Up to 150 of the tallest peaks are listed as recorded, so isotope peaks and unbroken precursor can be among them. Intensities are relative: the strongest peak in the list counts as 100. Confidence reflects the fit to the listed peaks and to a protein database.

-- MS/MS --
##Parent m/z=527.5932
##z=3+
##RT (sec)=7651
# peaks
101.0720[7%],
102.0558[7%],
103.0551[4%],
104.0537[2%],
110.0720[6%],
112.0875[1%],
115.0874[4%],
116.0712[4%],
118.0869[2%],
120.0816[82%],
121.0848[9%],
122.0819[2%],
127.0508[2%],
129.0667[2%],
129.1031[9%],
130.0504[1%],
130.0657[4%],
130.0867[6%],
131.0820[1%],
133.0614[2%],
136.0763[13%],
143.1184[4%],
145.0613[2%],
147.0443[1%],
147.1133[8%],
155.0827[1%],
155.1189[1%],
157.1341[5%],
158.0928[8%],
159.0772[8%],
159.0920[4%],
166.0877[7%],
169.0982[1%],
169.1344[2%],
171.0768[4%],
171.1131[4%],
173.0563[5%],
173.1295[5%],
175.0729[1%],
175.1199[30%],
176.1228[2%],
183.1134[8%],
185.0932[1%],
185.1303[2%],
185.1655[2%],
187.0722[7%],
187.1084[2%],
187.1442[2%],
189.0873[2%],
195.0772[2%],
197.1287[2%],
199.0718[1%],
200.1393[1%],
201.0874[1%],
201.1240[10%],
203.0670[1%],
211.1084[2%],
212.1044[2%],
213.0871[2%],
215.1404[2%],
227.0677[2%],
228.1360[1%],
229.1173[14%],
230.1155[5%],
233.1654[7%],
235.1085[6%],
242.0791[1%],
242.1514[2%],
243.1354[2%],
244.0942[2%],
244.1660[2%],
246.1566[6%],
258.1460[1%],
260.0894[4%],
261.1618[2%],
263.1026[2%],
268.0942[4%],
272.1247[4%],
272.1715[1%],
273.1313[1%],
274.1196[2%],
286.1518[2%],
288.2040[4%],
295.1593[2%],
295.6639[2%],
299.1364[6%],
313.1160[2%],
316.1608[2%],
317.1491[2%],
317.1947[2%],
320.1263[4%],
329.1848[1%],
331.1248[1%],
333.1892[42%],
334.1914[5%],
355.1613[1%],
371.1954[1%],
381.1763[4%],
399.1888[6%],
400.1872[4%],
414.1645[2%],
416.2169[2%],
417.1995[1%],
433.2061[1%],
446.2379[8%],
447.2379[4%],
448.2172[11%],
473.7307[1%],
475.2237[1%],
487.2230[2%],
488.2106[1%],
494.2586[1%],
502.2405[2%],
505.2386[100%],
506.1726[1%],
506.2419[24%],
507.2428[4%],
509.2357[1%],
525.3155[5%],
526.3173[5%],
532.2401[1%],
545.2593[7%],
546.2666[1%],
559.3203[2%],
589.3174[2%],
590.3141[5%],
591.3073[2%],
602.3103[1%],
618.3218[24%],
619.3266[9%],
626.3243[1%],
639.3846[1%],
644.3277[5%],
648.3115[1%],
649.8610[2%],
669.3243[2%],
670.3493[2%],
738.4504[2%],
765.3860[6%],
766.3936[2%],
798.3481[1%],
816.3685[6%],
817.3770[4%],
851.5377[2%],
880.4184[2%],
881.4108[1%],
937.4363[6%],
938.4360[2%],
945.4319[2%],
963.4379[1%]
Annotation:
Imm-Q 101.07
Imm-R-NH3 112.09
Imm-F 120.08
Imm-F iso1 121.08
int SA-CO 131.08
int LG-CO 143.12
int GD-CO 145.06
y(1)-NH3 158.09
int SA 159.08
int ST-H2O 171.08
int LG 171.11
int GD 173.06
int DS-CO 175.07
y(1) 175.12
y(1) iso1 176.12
int ST 189.09
int QV-CO 200.14
a(2) 201.12
int DS 203.07
b(2)-H2O 211.11
int TQ-H2O 212.10
int QV 228.14
b(2) 229.12
int TQ 230.12
int FL-CO 233.17
int DF-CO 235.11
int GDS-H2O 242.08
y(2) 246.16
int GDS 260.09
int FL 261.16
int DF 263.10
int VGD 272.12
int STQ-H2O 299.14
y(3)-NH3 316.16
int STQ 317.15
int GDF 320.13
int TQV 329.18
int GDSA 331.12
y(3) 333.19
y(3) iso1 334.19
b(4)-H2O 399.19
int QVGD 400.19
int STQV 416.22
b(4) 417.20
int GDFL 433.21
y(4) 448.22
y(5)-H2O 487.22
y(5)-NH3 488.21
y(5) 505.24
y(5) iso1 506.24
y(5) iso2 507.24
b(5) 545.26
b(5) iso1 546.27
y(6) 618.32
y(6) iso1 619.33
b(6)-H2O 626.32
b(6) 644.33
y(7) 765.39
y(7) iso1 766.39
b(8) 816.37
b(8) iso1 817.38
y(8) 880.42
y(9) 937.44
y(9) iso1 938.44
b(9)-H2O 945.43
b(9) 963.44
Best candidate: LDSTQVGDFLGDSAR
Estimated confidence: very high
Mods: none | Elemental formula: C66H105N19O26 | Calculated mass: 1579.7478 Da | Precursor error: +6.3 ppm | Species: Homo sapiens | Precursor neutral mass: 1579.758 Da

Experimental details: Derived from Homo sapiens. Proteins were cut into peptides with trypsin. Tandem mass spectra were obtained by HCD.